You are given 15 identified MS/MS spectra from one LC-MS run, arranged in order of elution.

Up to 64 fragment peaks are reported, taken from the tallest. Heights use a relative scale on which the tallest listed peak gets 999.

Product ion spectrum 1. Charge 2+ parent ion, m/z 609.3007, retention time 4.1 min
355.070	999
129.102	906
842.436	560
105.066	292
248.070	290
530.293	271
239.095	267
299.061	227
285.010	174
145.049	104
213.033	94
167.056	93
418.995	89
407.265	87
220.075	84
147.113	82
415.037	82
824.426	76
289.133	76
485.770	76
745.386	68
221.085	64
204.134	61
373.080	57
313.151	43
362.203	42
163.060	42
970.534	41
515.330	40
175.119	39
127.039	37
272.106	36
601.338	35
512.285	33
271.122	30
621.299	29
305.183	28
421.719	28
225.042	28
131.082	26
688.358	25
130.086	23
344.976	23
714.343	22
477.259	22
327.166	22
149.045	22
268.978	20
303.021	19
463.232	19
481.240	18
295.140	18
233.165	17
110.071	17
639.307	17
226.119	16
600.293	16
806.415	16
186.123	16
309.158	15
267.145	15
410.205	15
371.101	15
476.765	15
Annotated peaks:
- 129.10: y1-H2O
- 130.09: y1-NH3
- 147.11: y1
- 186.12: y2-H2O
- 204.13: y2
- 220.08: a2
- 226.12: int. PAG
- 248.07: b2
- 305.18: y3
- 313.15: int. PGSA
- 327.17: int. SAPA
- 362.20: y4
- 410.21: int. PGSAP
- 421.72: y10 2+
- 476.77: y11-H2O 2+
- 477.26: y11-NH3 2+
- 481.24: int. PGSAPA
- 485.77: y11 2+
- 512.29: y6-H2O
- 530.29: y6
- 600.29: precursor-H2O 2+
- 601.34: y7
- 688.36: y8
- 745.39: y9
- 824.43: y10-H2O
- 842.44: y10
- 970.53: y11
Best match: SC[Carbamidomethyl]KPGSAPAGTGK
Match confidence: 0.99
Calculated monoisotopic mass: 1216.5870 Da
Precursor error: -0.1 ppm

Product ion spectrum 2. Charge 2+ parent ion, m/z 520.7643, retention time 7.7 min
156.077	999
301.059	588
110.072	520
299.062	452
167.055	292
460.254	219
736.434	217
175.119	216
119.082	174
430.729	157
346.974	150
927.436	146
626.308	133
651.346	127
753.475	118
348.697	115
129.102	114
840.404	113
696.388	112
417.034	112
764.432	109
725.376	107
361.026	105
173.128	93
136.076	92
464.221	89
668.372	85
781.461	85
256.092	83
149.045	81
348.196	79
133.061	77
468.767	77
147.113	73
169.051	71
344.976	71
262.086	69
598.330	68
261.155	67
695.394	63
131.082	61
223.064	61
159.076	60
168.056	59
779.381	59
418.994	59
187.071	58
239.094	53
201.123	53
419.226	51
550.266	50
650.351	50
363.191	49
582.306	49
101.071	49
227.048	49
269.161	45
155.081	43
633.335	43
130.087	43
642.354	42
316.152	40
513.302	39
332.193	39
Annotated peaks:
- 136.08: immonium Y
- 173.13: a2
- 175.12: y1
- 201.12: b2
- 316.15: b3
- 363.19: y5 2+
- 464.22: y7 2+
- 626.31: y4
- 725.38: y5
- 840.40: y6
- 927.44: y7
Best match: LSDVC[Carbamidomethyl]YKR
Match confidence: 0.90
Calculated monoisotopic mass: 1039.5121 Da
Precursor error: +1.9 ppm
Apparently also in the isolation window: TC[Carbamidomethyl]EVMSAGGK (2+, m/z 520.23): y1 147.11, y3 261.16, b2 262.09, y4 332.19, y5 419.23, y6 550.27

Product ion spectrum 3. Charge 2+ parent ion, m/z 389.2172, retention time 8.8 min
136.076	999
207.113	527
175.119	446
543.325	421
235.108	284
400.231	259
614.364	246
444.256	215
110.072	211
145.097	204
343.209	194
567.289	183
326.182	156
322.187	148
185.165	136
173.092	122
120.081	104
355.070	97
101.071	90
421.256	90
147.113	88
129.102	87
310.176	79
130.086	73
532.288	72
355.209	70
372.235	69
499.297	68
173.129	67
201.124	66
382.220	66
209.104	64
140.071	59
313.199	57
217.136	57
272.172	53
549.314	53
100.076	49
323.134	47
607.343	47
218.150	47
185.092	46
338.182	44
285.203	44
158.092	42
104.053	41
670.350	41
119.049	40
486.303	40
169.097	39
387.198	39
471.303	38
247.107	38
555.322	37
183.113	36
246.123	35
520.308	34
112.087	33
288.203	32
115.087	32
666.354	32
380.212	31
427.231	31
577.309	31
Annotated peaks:
- 112.09: immonium R-NH3
- 136.08: immonium Y
- 158.09: y1-NH3
- 169.10: int. PA
- 173.13: int. VT-CO
- 175.12: y1
- 183.11: int. VT-H2O
- 201.12: int. VT
- 207.11: a2
- 235.11: b2
- 326.18: y3-NH3
- 343.21: y3
- 380.21: precursor-H2O 2+
- 427.23: y4-NH3
- 444.26: y4
- 543.33: y5
- 614.36: y6
Best match: YAVTPAR
Match confidence: 0.98
Calculated monoisotopic mass: 776.4181 Da
Precursor error: +2.3 ppm

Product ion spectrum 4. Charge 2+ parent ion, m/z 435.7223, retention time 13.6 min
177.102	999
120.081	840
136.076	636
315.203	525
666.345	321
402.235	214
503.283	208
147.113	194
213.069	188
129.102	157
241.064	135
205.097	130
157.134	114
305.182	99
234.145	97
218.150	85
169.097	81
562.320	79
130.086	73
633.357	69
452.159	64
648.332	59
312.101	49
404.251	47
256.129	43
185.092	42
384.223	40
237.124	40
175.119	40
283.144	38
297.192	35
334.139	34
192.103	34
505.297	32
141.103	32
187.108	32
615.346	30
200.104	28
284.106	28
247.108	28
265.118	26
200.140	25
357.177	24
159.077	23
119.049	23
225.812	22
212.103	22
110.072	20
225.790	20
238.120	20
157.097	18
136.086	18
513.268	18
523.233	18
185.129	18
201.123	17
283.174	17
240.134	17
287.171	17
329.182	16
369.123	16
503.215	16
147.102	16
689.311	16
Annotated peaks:
- 120.08: immonium F
- 129.10: y1-H2O
- 130.09: y1-NH3
- 136.08: immonium Y
- 141.10: int. PA-CO
- 147.11: y1
- 157.10: int. SP-CO
- 169.10: int. PA
- 177.10: a2
- 185.09: int. SP
- 200.14: y2-H2O
- 201.12: y2-NH3
- 205.10: b2
- 218.15: y2
- 237.12: int. YT-CO
- 238.12: int. SPA-H2O
- 247.11: int. YT-H2O
- 256.13: int. SPA
- 265.12: int. YT
- 297.19: y3-H2O
- 315.20: y3
- 357.18: int. TSPA
- 384.22: y4-H2O
- 402.24: y4
- 503.28: y5
- 648.33: y6-H2O
- 666.35: y6
Best match: GFYTSPAK
Match confidence: 0.99
Calculated monoisotopic mass: 869.4283 Da
Precursor error: +2.0 ppm

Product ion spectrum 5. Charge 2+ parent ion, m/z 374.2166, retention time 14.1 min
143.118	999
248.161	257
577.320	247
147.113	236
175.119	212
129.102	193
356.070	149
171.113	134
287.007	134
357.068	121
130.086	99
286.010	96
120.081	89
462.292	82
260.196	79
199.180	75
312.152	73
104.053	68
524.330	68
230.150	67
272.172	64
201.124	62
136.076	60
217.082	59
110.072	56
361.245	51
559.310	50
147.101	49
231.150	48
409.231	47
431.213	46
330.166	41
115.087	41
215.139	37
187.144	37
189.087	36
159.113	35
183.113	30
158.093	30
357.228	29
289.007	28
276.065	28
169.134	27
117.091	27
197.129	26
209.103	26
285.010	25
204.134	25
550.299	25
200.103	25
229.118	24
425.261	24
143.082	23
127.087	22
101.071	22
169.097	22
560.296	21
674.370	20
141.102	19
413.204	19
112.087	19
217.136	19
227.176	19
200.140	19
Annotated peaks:
- 129.10: y1-H2O
- 130.09: y1-NH3
- 143.12: a2
- 147.11: y1
- 171.11: b2
- 187.14: int. TL-CO
- 189.09: int. DT-CO
- 197.13: int. TL-H2O
- 201.12: int. LD-CO
- 215.14: int. TL
- 217.08: int. DT
- 229.12: int. LD
- 230.15: y2-H2O
- 248.16: y2
- 330.17: int. LDT
- 361.25: y3
- 431.21: int. DTLT
- 462.29: y4
- 559.31: y5-H2O
- 560.30: y5-NH3
- 577.32: y5
Best match: GLDTLTK
Match confidence: 0.99
Calculated monoisotopic mass: 746.4174 Da
Precursor error: +1.6 ppm

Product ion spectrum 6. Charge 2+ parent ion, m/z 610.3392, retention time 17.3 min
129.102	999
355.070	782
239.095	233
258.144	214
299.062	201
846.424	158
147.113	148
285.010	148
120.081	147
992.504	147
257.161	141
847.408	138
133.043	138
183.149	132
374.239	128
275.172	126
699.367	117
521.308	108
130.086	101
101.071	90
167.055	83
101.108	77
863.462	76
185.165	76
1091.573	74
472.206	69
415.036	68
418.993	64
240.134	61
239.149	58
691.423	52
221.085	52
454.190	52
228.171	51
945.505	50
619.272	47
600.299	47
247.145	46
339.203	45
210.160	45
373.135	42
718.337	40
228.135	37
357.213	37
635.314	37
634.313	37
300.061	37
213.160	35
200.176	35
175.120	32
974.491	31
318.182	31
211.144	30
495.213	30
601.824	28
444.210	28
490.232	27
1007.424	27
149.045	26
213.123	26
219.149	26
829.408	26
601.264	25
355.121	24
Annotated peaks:
- 101.07: immonium Q
- 101.11: a1
- 120.08: immonium F
- 129.10: y1-H2O
- 130.09: y1-NH3
- 147.11: y1
- 200.18: a2
- 210.16: b2-H2O
- 211.14: b2-NH3
- 228.17: b2
- 257.16: y2-H2O
- 258.14: y2-NH3
- 275.17: y2
- 318.18: int. AVF
- 339.20: b3-H2O
- 357.21: b3
- 373.14: int. EGDA
- 374.24: y3
- 521.31: y4
- 600.30: b6
- 601.82: precursor-NH3 2+
- 699.37: b7
- 829.41: b8-NH3
- 863.46: y8
- 945.51: b9
- 974.49: y9-H2O
- 992.50: y9
- 1091.57: y10
Best match: KVEGDAVFVQK
Match confidence: 0.99
Calculated monoisotopic mass: 1218.6608 Da
Precursor error: +2.5 ppm

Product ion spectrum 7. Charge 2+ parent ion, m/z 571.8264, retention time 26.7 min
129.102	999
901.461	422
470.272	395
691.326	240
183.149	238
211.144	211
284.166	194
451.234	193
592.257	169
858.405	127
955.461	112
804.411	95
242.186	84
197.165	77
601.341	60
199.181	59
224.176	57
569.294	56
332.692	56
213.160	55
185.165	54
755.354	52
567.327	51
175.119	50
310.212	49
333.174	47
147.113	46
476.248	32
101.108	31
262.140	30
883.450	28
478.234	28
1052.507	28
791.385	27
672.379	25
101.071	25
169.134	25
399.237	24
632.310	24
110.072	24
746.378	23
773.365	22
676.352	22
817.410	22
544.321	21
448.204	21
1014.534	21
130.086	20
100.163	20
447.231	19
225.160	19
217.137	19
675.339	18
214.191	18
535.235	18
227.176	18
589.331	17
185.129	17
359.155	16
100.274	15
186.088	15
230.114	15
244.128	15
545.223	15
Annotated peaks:
- 101.11: a1
- 129.10: y1-H2O
- 130.09: y1-NH3
- 147.11: y1
- 214.19: a2
- 224.18: b2-H2O
- 225.16: b2-NH3
- 242.19: b2
- 244.13: y2-H2O
- 262.14: y2
- 310.21: int. PLV
- 333.17: y3
- 359.16: int. VGSD
- 448.20: y4
- 451.23: y9 2+
- 535.24: y5
- 569.29: int. PLVGSD
- 592.26: y6
- 691.33: y7
- 804.41: y8
- 883.45: y9-H2O
- 901.46: y9
Best match: KIPLVGSDADK
Match confidence: 0.99
Calculated monoisotopic mass: 1141.6343 Da
Precursor error: +3.5 ppm

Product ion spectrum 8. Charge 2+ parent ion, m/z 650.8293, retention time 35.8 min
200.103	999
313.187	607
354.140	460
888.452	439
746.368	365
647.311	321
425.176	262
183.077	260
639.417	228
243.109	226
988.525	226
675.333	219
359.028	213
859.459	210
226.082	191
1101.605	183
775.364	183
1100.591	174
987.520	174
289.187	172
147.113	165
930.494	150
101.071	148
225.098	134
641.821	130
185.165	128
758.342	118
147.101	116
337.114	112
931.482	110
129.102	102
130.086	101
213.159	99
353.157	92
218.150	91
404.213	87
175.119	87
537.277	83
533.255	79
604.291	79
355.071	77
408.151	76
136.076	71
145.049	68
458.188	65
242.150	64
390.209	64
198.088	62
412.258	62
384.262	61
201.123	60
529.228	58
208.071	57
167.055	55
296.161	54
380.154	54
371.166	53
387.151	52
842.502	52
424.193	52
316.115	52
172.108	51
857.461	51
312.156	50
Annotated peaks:
- 101.07: a1
- 129.10: y1-H2O
- 130.09: y1-NH3
- 147.11: y1
- 201.12: y2-NH3
- 218.15: y2
- 225.10: b2-H2O
- 226.08: b2-NH3
- 243.11: b2
- 289.19: y3
- 316.12: int. AED
- 353.16: b3-H2O
- 354.14: b3-NH3
- 371.17: b3
- 387.15: int. AAED
- 404.21: y4
- 424.19: b4-H2O
- 425.18: b4-NH3
- 533.26: y5
- 537.28: b5-H2O
- 604.29: y6
- 641.82: precursor-H2O 2+
- 675.33: y7
- 746.37: y8
- 859.46: y9
- 930.49: y10
Best match: QNQALAAAEDAAK
Match confidence: 0.99
Calculated monoisotopic mass: 1299.6419 Da
Precursor error: +1.7 ppm
Apparently also in the isolation window: AQLVLQGAENTR (2+, m/z 650.36): y1 175.12, b2 200.10, b3 313.19, y3 390.21, b4 412.26, y6 647.31, y7 775.36, y8 888.45, y9 987.52

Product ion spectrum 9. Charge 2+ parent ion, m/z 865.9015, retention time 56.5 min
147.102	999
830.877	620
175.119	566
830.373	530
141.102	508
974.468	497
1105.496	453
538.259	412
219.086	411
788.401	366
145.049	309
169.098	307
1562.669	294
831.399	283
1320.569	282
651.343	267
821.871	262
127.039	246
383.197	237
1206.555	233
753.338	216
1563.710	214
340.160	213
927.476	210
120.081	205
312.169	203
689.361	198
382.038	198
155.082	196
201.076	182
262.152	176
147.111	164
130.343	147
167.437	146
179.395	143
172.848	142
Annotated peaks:
- 120.08: immonium F
- 141.10: a2
- 155.08: int. PG
- 169.10: b2
- 175.12: y1
- 340.16: b5
- 538.26: y4
- 651.34: y5
- 753.34: y14 2+
- 788.40: y6
- 821.87: y16-NH3 2+
- 830.37: y16 2+
- 830.88: y16 2+ M+1
- 974.47: y8
- 1105.50: y9
- 1206.56: y10
Best match: APGGGANTMGEHLSFER
Match confidence: 0.99
Calculated monoisotopic mass: 1729.7842 Da
Precursor error: +2.4 ppm

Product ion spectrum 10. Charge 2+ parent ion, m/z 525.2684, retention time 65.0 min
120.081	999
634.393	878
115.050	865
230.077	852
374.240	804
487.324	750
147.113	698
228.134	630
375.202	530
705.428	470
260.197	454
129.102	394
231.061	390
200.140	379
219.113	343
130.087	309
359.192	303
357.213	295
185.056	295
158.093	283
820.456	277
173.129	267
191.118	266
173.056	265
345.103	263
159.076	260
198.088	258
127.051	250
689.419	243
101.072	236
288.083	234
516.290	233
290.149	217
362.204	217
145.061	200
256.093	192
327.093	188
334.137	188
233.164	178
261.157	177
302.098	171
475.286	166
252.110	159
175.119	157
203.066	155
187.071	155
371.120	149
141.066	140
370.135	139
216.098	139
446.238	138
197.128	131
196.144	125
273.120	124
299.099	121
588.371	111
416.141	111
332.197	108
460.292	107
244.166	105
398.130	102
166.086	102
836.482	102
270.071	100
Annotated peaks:
- 115.05: b2
- 120.08: immonium F
- 129.10: y1-H2O
- 130.09: y1-NH3
- 145.06: int. GD-CO
- 147.11: y1
- 159.08: int. DA-CO
- 173.06: int. GD
- 187.07: int. DA
- 191.12: int. AF-CO
- 200.14: int. IN-CO
- 203.07: int. DD-CO
- 219.11: int. AF
- 228.13: int. IN
- 230.08: b3
- 231.06: int. DD
- 233.16: int. FI-CO
- 260.20: y2
- 261.16: int. FI
- 288.08: int. GDD
- 302.10: int. DDA
- 327.09: b4-H2O
- 332.20: int. AFI
- 334.14: int. DAF
- 345.10: b4
- 357.21: y3-NH3
- 374.24: y3
- 375.20: int. FIN
- 398.13: b5-H2O
- 416.14: b5
- 446.24: int. AFIN
- 487.32: y4
- 634.39: y5
- 705.43: y6
- 820.46: y7
Best match: GGDDAFINIK
Match confidence: 0.99
Calculated monoisotopic mass: 1048.5189 Da
Precursor error: +3.2 ppm

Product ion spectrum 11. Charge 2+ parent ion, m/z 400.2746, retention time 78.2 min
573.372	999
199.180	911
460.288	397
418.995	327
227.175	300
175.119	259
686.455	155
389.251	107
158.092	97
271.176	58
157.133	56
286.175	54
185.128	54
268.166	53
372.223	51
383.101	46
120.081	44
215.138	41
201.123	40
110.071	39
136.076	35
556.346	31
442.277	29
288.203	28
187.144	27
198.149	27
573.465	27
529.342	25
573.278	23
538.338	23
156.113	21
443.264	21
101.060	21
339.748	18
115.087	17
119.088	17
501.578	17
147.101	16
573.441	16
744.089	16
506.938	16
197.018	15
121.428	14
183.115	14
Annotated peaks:
- 157.13: int. LA-CO
- 158.09: y1-NH3
- 175.12: y1
- 185.13: int. LA
- 187.14: int. TL-CO
- 199.18: a2
- 215.14: int. TL
- 227.18: b2
- 268.17: int. LAT-H2O
- 271.18: y2-NH3
- 286.18: int. LAT
- 288.20: y2
- 372.22: y3-NH3
- 389.25: y3
- 442.28: y4-H2O
- 443.26: y4-NH3
- 460.29: y4
- 556.35: y5-NH3
- 573.37: y5
- 686.46: y6
Best match: LLLATLR
Match confidence: 0.99
Calculated monoisotopic mass: 798.5327 Da
Precursor error: +2.4 ppm

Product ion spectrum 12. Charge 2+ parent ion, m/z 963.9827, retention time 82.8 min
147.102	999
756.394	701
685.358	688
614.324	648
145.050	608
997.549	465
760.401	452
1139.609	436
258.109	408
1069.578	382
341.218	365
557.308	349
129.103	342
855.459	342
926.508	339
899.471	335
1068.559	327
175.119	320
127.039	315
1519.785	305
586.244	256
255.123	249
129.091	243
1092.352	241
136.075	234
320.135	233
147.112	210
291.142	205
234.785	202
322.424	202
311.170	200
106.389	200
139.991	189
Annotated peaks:
- 129.10: y1-H2O
- 147.11: y1
- 258.11: b3
- 557.31: y6
- 586.24: b7
- 614.32: y7
- 685.36: y8
- 756.39: y9
- 855.46: y10
- 926.51: y11
- 997.55: y12
- 1068.56: y13
- 1139.61: y14
Best match: GAEADAATTAAAAVAAGPAAGNK
Match confidence: 0.99
Calculated monoisotopic mass: 1925.9443 Da
Precursor error: +3.4 ppm

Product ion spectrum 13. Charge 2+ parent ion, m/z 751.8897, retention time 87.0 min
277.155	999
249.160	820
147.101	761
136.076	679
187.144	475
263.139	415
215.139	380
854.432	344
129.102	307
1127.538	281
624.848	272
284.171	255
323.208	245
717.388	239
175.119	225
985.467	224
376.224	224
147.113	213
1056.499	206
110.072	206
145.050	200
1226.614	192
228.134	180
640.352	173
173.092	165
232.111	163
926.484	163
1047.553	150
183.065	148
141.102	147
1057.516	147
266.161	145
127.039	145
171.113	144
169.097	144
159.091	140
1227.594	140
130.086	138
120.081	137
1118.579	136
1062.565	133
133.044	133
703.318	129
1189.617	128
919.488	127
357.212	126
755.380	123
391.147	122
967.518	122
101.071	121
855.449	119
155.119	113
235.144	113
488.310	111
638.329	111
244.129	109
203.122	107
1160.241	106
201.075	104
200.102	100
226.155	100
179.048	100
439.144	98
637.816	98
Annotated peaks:
- 110.07: immonium H
- 129.10: y1-H2O
- 130.09: y1-NH3
- 136.08: immonium Y
- 147.11: y1
- 159.09: immonium W
- 244.13: int. AAT
- 249.16: a2
- 266.16: y2-H2O
- 277.16: b2
- 284.17: y2
- 376.22: b3
- 640.35: y5
- 755.38: y6
- 985.47: y8
- 1056.50: y9
- 1127.54: y10
- 1226.61: y11
Best match: IYVAATEDGWLHK
Match confidence: 0.99
Calculated monoisotopic mass: 1501.7565 Da
Precursor error: +5.5 ppm

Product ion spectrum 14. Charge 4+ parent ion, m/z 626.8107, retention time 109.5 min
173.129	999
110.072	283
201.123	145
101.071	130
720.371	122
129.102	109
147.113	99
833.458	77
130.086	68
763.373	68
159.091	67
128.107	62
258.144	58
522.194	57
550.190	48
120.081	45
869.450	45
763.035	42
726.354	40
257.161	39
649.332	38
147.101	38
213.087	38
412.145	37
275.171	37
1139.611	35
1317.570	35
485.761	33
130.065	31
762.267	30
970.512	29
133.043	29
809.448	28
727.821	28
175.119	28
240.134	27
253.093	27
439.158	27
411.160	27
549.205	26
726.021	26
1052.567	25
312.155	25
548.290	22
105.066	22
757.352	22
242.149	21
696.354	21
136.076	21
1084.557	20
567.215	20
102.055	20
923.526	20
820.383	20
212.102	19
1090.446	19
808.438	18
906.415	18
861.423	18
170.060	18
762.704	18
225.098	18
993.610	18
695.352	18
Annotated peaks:
- 101.07: immonium Q
- 102.06: immonium E
- 110.07: immonium H
- 129.10: y1-H2O
- 130.09: y1-NH3
- 133.04: immonium C(cam)
- 147.11: y1
- 173.13: a2
- 201.12: b2
- 213.09: int. PD
- 225.10: int. DH-CO
- 242.15: int. IQ
- 253.09: int. DH
- 257.16: y2-H2O
- 258.14: y2-NH3
- 275.17: y2
- 312.16: b3-NH3
- 439.16: int. GEDH
- 485.76: y8 2+
- 548.29: y4
- 649.33: y5
- 720.37: y6
- 726.02: y20 3+
- 726.35: y20 3+ M+1
- 833.46: y7
- 869.45: y16 2+
- 970.51: y8
- 1084.56: y9
Best match: SIQGEDHPDVGTALNHLATC[Carbamidomethyl]LQK
Match confidence: 0.99
Calculated monoisotopic mass: 2503.2125 Da
Precursor error: +0.5 ppm

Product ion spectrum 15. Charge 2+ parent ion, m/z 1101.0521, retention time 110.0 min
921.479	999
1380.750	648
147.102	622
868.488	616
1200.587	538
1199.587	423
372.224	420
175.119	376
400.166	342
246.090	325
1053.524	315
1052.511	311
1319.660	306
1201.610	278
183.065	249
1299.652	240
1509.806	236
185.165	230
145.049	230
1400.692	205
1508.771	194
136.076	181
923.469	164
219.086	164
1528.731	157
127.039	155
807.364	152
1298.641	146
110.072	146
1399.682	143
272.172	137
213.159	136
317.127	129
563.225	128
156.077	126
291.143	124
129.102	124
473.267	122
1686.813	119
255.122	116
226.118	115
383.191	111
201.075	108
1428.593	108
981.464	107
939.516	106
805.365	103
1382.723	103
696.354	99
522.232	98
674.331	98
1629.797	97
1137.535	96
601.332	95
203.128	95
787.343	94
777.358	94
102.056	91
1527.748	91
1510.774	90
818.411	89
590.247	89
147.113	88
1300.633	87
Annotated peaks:
- 102.06: immonium E
- 136.08: immonium Y
- 175.12: y1
- 185.17: a2
- 213.16: b2
- 372.22: y3-NH3
- 674.33: b7
- 696.35: y6
- 921.48: y8
- 1052.51: y9
- 1199.59: y10
- 1200.59: y10 M+1
- 1298.64: y11
- 1399.68: y12
- 1400.69: y12 M+1
- 1527.75: y13
Best match: LVSSEGTQTVFMPQSGYTIR
Match confidence: 0.90
Calculated monoisotopic mass: 2200.0834 Da
Precursor error: +2.8 ppm

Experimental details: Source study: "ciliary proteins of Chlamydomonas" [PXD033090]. The origin of the sample is Chlamydomonas reinhardtii. Sample details: strain: 21gr (CC-1690, mt+); genotype: wild type; material: cilia. The proteins underwent trypsin digestion. The instrument was Q Exactive HF, and the fragmentation method was HCD.